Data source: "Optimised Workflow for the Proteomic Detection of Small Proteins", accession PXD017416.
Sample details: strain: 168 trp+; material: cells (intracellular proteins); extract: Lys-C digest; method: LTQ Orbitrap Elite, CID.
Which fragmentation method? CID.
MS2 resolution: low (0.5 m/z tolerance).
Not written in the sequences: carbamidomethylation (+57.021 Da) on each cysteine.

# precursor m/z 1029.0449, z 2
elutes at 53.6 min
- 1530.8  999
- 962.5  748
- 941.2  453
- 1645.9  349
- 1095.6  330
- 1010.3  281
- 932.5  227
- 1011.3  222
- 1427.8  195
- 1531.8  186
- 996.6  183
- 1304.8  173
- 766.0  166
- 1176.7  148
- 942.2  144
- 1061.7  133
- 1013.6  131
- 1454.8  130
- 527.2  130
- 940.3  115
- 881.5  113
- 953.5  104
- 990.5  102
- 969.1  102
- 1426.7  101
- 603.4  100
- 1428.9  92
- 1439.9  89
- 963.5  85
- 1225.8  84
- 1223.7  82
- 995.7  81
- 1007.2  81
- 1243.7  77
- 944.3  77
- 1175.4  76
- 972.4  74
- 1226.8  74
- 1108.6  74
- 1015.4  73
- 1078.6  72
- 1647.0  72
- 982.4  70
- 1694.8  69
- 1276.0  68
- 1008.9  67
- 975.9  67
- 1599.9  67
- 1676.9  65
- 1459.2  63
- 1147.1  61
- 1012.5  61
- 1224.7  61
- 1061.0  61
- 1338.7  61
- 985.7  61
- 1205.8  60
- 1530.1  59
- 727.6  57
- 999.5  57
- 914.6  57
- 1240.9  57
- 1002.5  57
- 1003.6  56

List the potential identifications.
LGQIDPEQDVPYVLETIK [near certain, 99%]

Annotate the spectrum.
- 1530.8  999 [y13]
- 962.5  748 [y8]
- 941.2  453 [n/a]
- 1645.9  349 [y14]
- 1095.6  330 [b10]
- 1010.3  281 [n/a]
- 932.5  227 [n/a]
- 1011.3  222 [n/a]
- 1427.8  195 [n/a]
- 1531.8  186 [y13 13C]
- 996.6  183 [b9]
- 1304.8  173 [y11]
- 766.0  166 [y13^2+]
- 1176.7  148 [y10]
- 942.2  144 [n/a]
- 1061.7  133 [y9]
- 1013.6  131 [n/a]
- 1454.8  130 [b13]
- 527.2  130 [b5]
- 940.3  115 [n/a]
- 881.5  113 [b8]
- 953.5  104 [n/a]
- 990.5  102 [n/a]
- 969.1  102 [n/a]
- 1426.7  101 [n/a]
- 603.4  100 [y5]
- 1428.9  92 [n/a]
- 1439.9  89 [n/a]
- 963.5  85 [y8 13C]
- 1225.8  84 [n/a]
- 1223.7  82 [n/a]
- 995.7  81 [n/a]
- 1007.2  81 [n/a]
- 1243.7  77 [n/a]
- 944.3  77 [n/a]
- 1175.4  76 [n/a]
- 972.4  74 [n/a]
- 1226.8  74 [n/a]
- 1108.6  74 [n/a]
- 1015.4  73 [n/a]
- 1078.6  72 [b10-NH3]
- 1647.0  72 [y14 13C]
- 982.4  70 [n/a]
- 1694.8  69 [n/a]
- 1276.0  68 [n/a]
- 1008.9  67 [n/a]
- 975.9  67 [n/a]
- 1599.9  67 [n/a]
- 1676.9  65 [n/a]
- 1459.2  63 [n/a]
- 1147.1  61 [n/a]
- 1012.5  61 [n/a]
- 1224.7  61 [n/a]
- 1061.0  61 [n/a]
- 1338.7  61 [b12-NH3]
- 985.7  61 [n/a]
- 1205.8  60 [n/a]
- 1530.1  59 [n/a]
- 727.6  57 [n/a]
- 999.5  57 [n/a]
- 914.6  57 [n/a]
- 1240.9  57 [n/a]
- 1002.5  57 [n/a]
- 1003.6  56 [n/a]

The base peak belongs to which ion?
The peak at m/z 1530.8 belongs to y13, i.e. the last 13 residues (PEQDVPYVLETIK), charge 1+.

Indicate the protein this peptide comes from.
Uroporphyrinogen decarboxylase (hemE, P32395), residues 113 to 130.

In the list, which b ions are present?
b5, b8, b9, b10 and b13.

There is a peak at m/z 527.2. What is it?
Ion: b5. m/z: 527.2. Corresponds to the first 5 residues (LGQID), charge 1+.